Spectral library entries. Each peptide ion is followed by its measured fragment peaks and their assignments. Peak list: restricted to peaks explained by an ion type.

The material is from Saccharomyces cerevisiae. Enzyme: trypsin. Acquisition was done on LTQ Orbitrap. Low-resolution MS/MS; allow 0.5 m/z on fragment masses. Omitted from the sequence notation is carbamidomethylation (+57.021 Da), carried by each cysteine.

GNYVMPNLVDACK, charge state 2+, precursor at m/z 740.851
    290.1 = 2.7 "y2-NH3"
    335.2 = 10.6 "b3"
    378.3 = 2.8 "y3"
    406.2 = 3.7 "a4"
    416.3 = 2.1 "b4-H2O"
    417.2 = 8.8 "b4-NH3"
    434.2 = 10.9 "b4"
    493.3 = 12.2 "y4"
    537.2 = 3.5 "a5"
    548.3 = 19.9 "b5-NH3"
    565.3 = 16.0 "b5"
    592.4 = 3.8 "y5"
    655.4 = 6.7 "y11^2+"
    819.3 = 2.6 "y7"
    916.4 = 100.0 "y8"
    971.5 = 5.6 "b9-NH3"
    988.4 = 7.8 "b9"
    1047.5 = 62.9 "y9"
    1103.5 = 2.8 "b10"
    1146.6 = 16.1 "y10"
    1334.6 = 2.6 "b12"
Chance of being right: 0.99